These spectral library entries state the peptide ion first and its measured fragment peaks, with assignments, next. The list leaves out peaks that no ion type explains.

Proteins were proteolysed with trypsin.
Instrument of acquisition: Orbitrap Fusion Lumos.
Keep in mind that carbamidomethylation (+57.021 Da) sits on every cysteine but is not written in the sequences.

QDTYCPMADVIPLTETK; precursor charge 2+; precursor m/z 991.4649
MZ 133.043 ab 62 ion C(cam) immonium,
MZ 136.076 ab 251 ion Y immonium,
MZ 201.105 ab 33 ion internal PM-CO,
MZ 211.143 ab 37 ion internal IP,
MZ 226.082 ab 36 ion b2-H2O,
MZ 227.066 ab 58 ion b2-NH3,
MZ 229.101 ab 39 ion internal PM,
MZ 244.092 ab 139 ion b2,
MZ 248.160 ab 69 ion y2,
MZ 300.139 ab 40 ion internal PMA,
MZ 312.191 ab 53 ion internal PLT,
MZ 327.130 ab 145 ion b3-H2O,
MZ 328.111 ab 70 ion b3-NH3,
MZ 345.139 ab 159 ion b3,
MZ 359.192 ab 67 ion y3-H2O,
MZ 389.131 ab 61 ion internal CPM,
MZ 415.164 ab 205 ion internal PMAD,
MZ 441.233 ab 80 ion internal PLTE,
MZ 478.249 ab 157 ion y4,
MZ 490.191 ab 59 ion b4-H2O,
MZ 491.177 ab 58 ion b4-NH3,
MZ 508.202 ab 53 ion b4,
MZ 514.230 ab 160 ion internal PMADV,
MZ 542.282 ab 46 ion internal PLTET,
MZ 627.314 ab 73 ion internal PMADVI,
MZ 670.378 ab 120 ion y6-H2O,
MZ 688.386 ab 999 ion y6,
MZ 801.469 ab 116 ion y7,
MZ 900.536 ab 46 ion y8,
MZ 1015.566 ab 73 ion y9,
MZ 1064.377 ab 41 ion b9-H2O,
MZ 1086.600 ab 82 ion y10,
MZ 1314.692 ab 258 ion y12
ID confidence: 0.99

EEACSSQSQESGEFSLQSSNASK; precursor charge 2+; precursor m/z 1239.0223
MZ 129.102 ab 102 ion y1-H2O,
MZ 133.043 ab 227 ion C(cam) immonium,
MZ 216.097 ab 151 ion internal SQ,
MZ 231.098 ab 122 ion a2,
MZ 232.075 ab 207 ion internal AC,
MZ 234.144 ab 304 ion y2,
MZ 259.091 ab 233 ion b2,
MZ 305.181 ab 160 ion y3,
MZ 312.121 ab 330 ion b3-H2O,
MZ 330.131 ab 188 ion b3,
MZ 419.226 ab 263 ion y4,
MZ 472.147 ab 134 ion b4-H2O,
MZ 506.253 ab 458 ion y5,
MZ 559.186 ab 132 ion b5-H2O,
MZ 593.286 ab 999 ion y6,
MZ 704.321 ab 340 ion y7-NH3,
MZ 721.346 ab 638 ion y7,
MZ 834.435 ab 278 ion y8,
MZ 921.458 ab 743 ion y9,
MZ 1068.532 ab 381 ion y10,
MZ 1254.599 ab 462 ion y12,
MZ 1341.620 ab 576 ion y13,
MZ 1453.651 ab 139 ion y14-NH3,
MZ 1470.664 ab 213 ion y14
ID confidence: 0.99